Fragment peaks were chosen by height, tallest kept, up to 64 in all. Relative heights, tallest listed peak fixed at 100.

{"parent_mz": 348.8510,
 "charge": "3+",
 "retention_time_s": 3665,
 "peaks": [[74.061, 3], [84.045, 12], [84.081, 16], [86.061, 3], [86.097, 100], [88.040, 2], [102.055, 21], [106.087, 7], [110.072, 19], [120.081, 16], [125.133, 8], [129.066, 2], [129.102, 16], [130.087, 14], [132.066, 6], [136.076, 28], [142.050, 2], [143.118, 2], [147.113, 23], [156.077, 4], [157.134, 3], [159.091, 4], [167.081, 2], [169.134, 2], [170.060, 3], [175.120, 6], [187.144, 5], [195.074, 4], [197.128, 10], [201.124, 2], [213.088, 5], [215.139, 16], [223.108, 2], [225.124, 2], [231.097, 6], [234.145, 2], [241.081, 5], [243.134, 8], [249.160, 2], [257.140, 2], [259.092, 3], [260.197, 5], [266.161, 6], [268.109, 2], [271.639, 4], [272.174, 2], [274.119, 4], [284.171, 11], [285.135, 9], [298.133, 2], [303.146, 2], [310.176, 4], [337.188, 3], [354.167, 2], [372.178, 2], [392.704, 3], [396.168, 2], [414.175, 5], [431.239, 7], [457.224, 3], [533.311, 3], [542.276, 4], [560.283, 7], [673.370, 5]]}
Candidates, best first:
1. LEELEFHK: 0.99
Formula: C48H73N11O15
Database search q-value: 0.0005
Organism: Caenorhabditis elegans
Assignments: 86.097 [imm L/I], 147.113 [y1], 102.055 [imm E], 110.072 [imm H], 129.102 [y1-H2O], 120.081 [imm F], 84.081 [imm K-NH3], 215.139 [a2], 130.087 [y1-NH3], 84.045 [imm E-H2O], 284.171 [y2], 285.135 [internal-FH], 243.134 [b2], 431.239 [y3], 560.283 [y4], 231.097 [internal-EE-CO], 266.161 [y2-H2O], 241.081 [internal-EE-H2O], 414.175 [internal-EFH], 673.370 [y5], 271.639 [y4-H2O^2], 542.276 [y4-H2O], 259.092 [internal-EE], 392.704 [y6-H2O^2], 457.224 [y7-H2O^2], 74.061 [y1^2], 337.188 [y5^2], 354.167 [b3-H2O], 225.124 [b2-H2O], 372.178 [b3], 257.140 [internal-FH-CO], 396.168 [internal-EFH-H2O]

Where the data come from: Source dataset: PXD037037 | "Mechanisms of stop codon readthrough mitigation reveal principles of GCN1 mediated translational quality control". Species listed for the study: Caenorhabditis elegans and Homo sapiens. Peptides were generated by digestion with trypsin. Note that the data were acquired on Q Exactive HF with HCD fragmentation.